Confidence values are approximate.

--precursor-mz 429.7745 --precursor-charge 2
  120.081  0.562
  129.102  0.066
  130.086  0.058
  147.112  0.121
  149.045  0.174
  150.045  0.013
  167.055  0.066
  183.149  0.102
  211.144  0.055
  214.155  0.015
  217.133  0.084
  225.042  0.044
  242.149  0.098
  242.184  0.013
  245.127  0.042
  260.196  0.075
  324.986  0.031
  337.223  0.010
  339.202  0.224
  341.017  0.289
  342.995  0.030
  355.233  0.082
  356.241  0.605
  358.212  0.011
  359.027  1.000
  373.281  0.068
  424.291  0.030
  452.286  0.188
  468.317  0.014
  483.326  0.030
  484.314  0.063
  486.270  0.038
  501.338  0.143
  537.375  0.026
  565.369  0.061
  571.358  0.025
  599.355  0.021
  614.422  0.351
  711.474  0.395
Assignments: 147.112 is y_1 +K, 260.196 is y_2 +L, 373.281 is y_3 +I, 501.338 is y_4 +Q, 614.422 is y_5 +L, 711.474 is y_6 +P, 356.241 is y_6²⁺, 245.127 is b_2 +FP, 358.212 is b_3 +L, 486.270 is b_4 +Q, 599.355 is b_5 +I, 129.102 is y_1-H2O, 130.086 is y_1-NH3, 242.184 is y_2-H2O, 483.326 is y_4-H2O, 484.314 is y_4-NH3, 217.133 is a_2, 571.358 is a_5, 183.149 is PL-CO internal, 211.144 is PL internal, 214.155 is LQ-CO internal, 242.149 is LQ internal, 339.202 is PLQ internal, 355.233 is LQI internal, 452.286 is PLQI internal, 468.317 is LQIL internal, 565.369 is PLQIL internal, 120.081 is Imm-F
Proposed peptide: FPLQILK (0.99)
PTMs: none | Chemical formula: C43H71N9O9 | Calculated monoisotopic mass: 857.5375 Da | Precursor mass error: -3.5 ppm | Intensity explained: 68% | Cleavages seen: 6 of 6

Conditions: Peptides were generated by digestion with trypsin. The spectra come from LTQ Orbitrap Elite, and fragmentation was by HCD.